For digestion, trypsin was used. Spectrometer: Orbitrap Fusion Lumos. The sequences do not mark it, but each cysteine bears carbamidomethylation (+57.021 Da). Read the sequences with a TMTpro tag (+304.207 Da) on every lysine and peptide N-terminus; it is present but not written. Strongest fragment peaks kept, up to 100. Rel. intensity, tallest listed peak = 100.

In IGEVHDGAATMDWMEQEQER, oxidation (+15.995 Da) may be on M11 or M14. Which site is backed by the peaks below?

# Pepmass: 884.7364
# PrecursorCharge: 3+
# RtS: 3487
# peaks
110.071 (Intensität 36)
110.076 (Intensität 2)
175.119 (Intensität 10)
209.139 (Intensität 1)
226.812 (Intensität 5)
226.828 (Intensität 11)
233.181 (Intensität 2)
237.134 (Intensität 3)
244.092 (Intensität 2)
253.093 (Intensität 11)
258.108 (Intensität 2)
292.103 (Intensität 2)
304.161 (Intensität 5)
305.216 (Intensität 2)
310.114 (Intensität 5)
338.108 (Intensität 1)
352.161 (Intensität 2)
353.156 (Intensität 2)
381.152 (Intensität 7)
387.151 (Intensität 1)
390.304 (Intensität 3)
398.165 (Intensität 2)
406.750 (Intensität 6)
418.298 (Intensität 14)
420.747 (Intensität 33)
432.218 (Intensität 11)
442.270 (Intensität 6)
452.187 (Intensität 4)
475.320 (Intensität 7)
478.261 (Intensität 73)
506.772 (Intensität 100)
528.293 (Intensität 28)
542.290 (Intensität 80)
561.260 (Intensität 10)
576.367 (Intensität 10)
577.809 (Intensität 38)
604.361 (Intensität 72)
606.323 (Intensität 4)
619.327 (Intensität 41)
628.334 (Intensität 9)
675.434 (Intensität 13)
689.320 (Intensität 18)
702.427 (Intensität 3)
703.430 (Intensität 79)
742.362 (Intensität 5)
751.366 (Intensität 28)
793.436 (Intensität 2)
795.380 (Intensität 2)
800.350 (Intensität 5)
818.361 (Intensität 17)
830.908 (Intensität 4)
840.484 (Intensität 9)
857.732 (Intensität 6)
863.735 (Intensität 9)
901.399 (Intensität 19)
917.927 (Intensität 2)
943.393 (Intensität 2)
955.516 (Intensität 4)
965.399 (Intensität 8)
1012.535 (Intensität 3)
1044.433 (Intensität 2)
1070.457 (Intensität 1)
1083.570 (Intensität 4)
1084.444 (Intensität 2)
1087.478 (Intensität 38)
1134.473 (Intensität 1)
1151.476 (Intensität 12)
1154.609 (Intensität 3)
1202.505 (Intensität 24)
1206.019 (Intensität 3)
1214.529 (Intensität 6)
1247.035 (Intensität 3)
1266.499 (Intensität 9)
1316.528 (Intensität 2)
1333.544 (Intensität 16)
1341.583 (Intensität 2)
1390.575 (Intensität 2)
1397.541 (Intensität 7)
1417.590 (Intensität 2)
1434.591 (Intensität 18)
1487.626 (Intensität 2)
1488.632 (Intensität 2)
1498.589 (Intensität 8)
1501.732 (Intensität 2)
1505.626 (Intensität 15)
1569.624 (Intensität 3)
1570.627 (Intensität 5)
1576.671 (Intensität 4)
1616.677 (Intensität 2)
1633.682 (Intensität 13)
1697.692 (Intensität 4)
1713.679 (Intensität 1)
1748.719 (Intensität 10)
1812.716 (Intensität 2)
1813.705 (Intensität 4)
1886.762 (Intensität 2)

A modification at M14 accounts for b12 2+ at 751.366, y8 at 1151.476 and y9 at 1266.499, whereas one at M11 does not. Site assignment: M14 (IGEVHDGAATMDWM[Oxidation]EQEQER).

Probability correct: 0.99
Annotation: 175.119 [y1]; 304.161 [y2]; 432.218 [y3]; 561.260 [y4]; 689.320 [y5]; 818.361 [y6]; 965.399 [y7]; 1151.476 [y8]; 1266.499 [y9]; 1397.541 [y10]; 1498.589 [y11]; 1569.624 [y12]; 1697.692 [y14]; 1812.716 [y15]; 418.298 [b1]; 475.320 [b2]; 604.361 [b3]; 703.430 [b4]; 840.484 [b5]; 420.747 [b5 2+]; 955.516 [b6]; 478.261 [b6 2+]; 1012.535 [b7]; 506.772 [b7 2+]; 1083.570 [b8]; 542.290 [b8 2+]; 1154.609 [b9]; 577.809 [b9 2+]; 628.334 [b10 2+]; 1501.732 [b12]; 751.366 [b12 2+]; 917.927 [b14 2+]; 800.350 [y6-H2O]; 901.399 [y7-CH4SO]; 1087.478 [y8-CH4SO]; 1202.505 [y9-CH4SO]; 1333.544 [y10-CH4SO]; 1434.591 [y11-CH4SO]; 1505.626 [y12-CH4SO]; 1576.671 [y13-CH4SO]; 1633.682 [y14-CH4SO]; 1748.719 [y15-CH4SO]; 619.327 [b10-H2O 2+]; 742.362 [b12-H2O 2+]; 390.304 [a1]; 576.367 [a3]; 675.434 [a4]; 209.139 [int VH-CO]; 237.134 [int VH]; 244.092 [int DGA]; 253.093 [int HD]; 258.108 [int EQ]; 310.114 [int HDG]; 352.161 [int VHD]; 381.152 [int HDGA]; 387.151 [int EQE]; 110.071 [immonium H]; 305.216 [tag ion]; 1570.627 [y12 isotope]; 1813.705 [y15 isotope]